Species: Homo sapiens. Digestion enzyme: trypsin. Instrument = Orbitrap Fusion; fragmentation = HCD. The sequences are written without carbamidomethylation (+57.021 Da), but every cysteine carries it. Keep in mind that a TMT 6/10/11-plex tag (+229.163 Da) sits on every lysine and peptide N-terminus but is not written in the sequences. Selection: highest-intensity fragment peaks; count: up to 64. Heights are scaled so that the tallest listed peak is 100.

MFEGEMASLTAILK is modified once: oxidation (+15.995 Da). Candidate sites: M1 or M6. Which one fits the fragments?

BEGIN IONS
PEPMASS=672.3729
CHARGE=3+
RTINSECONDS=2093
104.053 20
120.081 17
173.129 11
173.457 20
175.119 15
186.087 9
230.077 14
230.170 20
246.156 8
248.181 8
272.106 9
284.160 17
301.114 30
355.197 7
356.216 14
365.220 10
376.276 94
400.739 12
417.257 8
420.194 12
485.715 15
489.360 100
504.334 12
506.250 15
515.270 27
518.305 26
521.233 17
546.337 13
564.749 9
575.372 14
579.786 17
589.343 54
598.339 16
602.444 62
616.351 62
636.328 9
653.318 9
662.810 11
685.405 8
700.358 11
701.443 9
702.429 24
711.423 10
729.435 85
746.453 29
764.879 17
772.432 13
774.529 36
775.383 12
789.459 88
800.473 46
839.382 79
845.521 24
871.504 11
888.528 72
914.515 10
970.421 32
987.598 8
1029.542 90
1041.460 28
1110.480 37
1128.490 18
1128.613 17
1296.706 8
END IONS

M1, not M6, is consistent with b3 at 653.318 and b5 at 839.382. The peptide is M[Oxidation]FEGEMASLTAILK; the site is M1.

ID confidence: 0.99
Ion assignments:
ion	m/z
imm M	104.053
imm F	120.081
intact tag	230.170
y1	376.276
y2	489.360
y3	602.444
b3	653.318
y5	774.529
b5-CH4SO	775.383
b5	839.382
b6	970.421
b7	1041.460
b8-H2O	1110.480
b8	1128.490